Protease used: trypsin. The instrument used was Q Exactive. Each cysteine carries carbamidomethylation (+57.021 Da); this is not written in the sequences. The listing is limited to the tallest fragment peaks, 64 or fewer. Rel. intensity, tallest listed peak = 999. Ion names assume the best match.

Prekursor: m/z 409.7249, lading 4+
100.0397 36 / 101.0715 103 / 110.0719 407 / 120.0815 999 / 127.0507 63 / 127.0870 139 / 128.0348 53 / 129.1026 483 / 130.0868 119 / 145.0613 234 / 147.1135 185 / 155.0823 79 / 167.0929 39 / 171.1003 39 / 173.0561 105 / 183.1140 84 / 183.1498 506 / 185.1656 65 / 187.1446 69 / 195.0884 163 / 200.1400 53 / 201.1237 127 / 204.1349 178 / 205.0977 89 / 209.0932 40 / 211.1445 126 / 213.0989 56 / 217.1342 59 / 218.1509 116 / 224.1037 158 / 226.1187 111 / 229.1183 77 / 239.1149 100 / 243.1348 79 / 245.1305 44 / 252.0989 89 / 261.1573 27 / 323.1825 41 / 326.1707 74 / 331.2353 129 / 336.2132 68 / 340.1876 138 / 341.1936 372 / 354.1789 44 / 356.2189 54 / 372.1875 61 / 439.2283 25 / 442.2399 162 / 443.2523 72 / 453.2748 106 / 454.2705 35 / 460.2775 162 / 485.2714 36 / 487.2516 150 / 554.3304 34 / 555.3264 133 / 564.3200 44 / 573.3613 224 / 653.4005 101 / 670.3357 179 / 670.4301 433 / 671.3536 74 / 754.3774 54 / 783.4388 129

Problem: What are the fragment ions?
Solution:
imm Q: 101.0715
imm H: 110.0719
y1-H2O: 129.1026
y1-NH3: 130.0868
a2: 145.0613
y1: 147.1135
y3++: 171.1003
b2: 173.0561
y2: 204.1349
b3-H2O: 252.0989
y3-H2O: 323.1825
internal PID: 326.1707
y3: 341.1936
internal DKQ: 372.1875
y4: 442.2399
internal LDLT: 443.2523
internal PIDK: 454.2705
internal IDKQ: 485.2714
y5: 555.3264
b7: 754.3774
y7: 783.4388

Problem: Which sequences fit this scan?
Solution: N[Deamidated]GPIDKQVLDLTHGK
Match confidence: 98%
Lower-ranked matches: none

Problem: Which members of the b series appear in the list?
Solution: b2 and b7.

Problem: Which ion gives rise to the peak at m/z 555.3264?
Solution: The ion at m/z 555.3264 is y5, corresponding to the last 5 residues (LTHGK), charge 1+.

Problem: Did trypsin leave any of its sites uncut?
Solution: 1 (after K6).

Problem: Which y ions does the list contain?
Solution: y1, y2, y3, y4, y5 and y7.